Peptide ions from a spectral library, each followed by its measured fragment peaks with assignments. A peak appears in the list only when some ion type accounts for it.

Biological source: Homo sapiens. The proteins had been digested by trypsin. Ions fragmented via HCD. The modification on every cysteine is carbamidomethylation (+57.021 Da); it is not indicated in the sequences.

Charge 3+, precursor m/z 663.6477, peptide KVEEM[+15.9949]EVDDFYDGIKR
[102.055, 21%] [Imm-E]
[120.081, 64%] [Imm-F]
[136.076, 100%] [Imm-Y]
[175.119, 53%] [y1]
[237.163, 29%] [y4^2]
[294.676, 10%] [y5^2]
[303.214, 11%] [y2]
[376.207, 22%] [y6^2]
[449.741, 24%] [y7^2]
[473.317, 39%] [y4]
[507.252, 10%] [y8^2]
[570.333, 9%] [y5-H2O]
[588.345, 63%] [y5]
[633.290, 9%] [b5]
[642.316, 61%] [p-CH4SO^3]
[657.649, 22%] [p-H2O^3]
[751.414, 57%] [y6]
[762.332, 25%] [b6]
[881.387, 24%] [y14^2]
[898.472, 9%] [y7]
[1013.492, 10%] [y8]
[1091.439, 36%] [b9]
[1128.523, 27%] [y9]
[1238.517, 22%] [b10]
How sure: 0.99